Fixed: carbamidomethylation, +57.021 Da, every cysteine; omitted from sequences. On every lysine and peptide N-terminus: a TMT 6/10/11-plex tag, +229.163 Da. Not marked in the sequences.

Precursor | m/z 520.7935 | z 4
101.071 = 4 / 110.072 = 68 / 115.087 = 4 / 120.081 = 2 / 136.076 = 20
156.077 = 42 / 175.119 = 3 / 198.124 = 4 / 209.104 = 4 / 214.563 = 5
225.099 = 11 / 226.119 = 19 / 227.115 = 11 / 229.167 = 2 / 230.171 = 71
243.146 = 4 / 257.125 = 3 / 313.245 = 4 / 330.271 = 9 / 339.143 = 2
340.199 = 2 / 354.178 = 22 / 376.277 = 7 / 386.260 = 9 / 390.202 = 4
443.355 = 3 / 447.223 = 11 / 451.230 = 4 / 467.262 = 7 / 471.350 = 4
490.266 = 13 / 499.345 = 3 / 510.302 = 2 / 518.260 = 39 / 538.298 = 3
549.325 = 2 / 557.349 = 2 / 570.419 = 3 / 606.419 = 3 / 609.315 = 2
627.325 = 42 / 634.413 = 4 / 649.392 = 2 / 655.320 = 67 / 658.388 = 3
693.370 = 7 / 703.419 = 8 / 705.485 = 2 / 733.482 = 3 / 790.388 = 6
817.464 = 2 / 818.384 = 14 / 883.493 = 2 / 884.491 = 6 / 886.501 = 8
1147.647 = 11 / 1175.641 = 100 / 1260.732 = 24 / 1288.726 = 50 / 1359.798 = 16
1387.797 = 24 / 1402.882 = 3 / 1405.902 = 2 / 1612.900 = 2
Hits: {"CGAHYKLVPQQLAH": "99%"}
PTMs: only the fixed ones
Formula: C88[13C]8H152N24[15N]2O23S
Theoretical neutral mass: 2079.1453 Da
Backbone bonds with an ion: 12 of 13
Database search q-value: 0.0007
Protein: Cytochrome c oxidase subunit 5B, mitochondrial (COX5B, P10606)
Protein positions: 116-129
Taxon: Homo sapiens
Residues whose order the peaks leave open: P9-Q10
Fragment annotation:
m/z 101.071: imm Q
m/z 110.072: imm H
m/z 136.076: imm Y
m/z 156.077: y1
m/z 209.104: y2-H2O
m/z 226.119: y4-NH3 2+
m/z 227.115: y2
m/z 230.171: whole tag
m/z 257.125: int QQ
m/z 340.199: y3
m/z 354.178: int PQQ
m/z 390.202: b1
m/z 443.355: int KL-CO
m/z 447.223: b2
m/z 451.230: y4-NH3
m/z 467.262: int PQQL
m/z 471.350: int KL
m/z 490.266: a3
m/z 518.260: b3
m/z 538.298: int PQQLA
m/z 570.419: int KLV
m/z 627.325: a4
m/z 634.413: int YKL
m/z 655.320: b4
m/z 658.388: int HYK
m/z 693.370: y6
m/z 733.482: int YKLV
m/z 790.388: a5
m/z 818.384: b5
m/z 1147.647: a6
m/z 1175.641: b6
m/z 1260.732: a7
m/z 1288.726: b7
m/z 1359.798: a8
m/z 1387.797: b8
m/z 1612.900: b10

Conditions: The analysed material came from Homo sapiens. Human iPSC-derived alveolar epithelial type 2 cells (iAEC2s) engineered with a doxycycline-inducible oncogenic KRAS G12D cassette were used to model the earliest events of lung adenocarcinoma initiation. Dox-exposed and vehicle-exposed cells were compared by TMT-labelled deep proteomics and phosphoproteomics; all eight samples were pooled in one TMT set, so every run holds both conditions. Conditions of this sample: strain: iPSC line with NKX2-1 GFP and SFTPC tdTomato reporters; material: iPSC-derived alveolar epithelial type 2 cells; genotype: doxycycline-inducible KRAS G12D in AAVS1; extract: whole proteome; tmt mix: doxycycline vs vehicle. The proteins had been digested by trypsin. Tandem mass spectra were obtained on Q Exactive HF-X. Charge deconvolution was applied to those fragments whose charge was readable.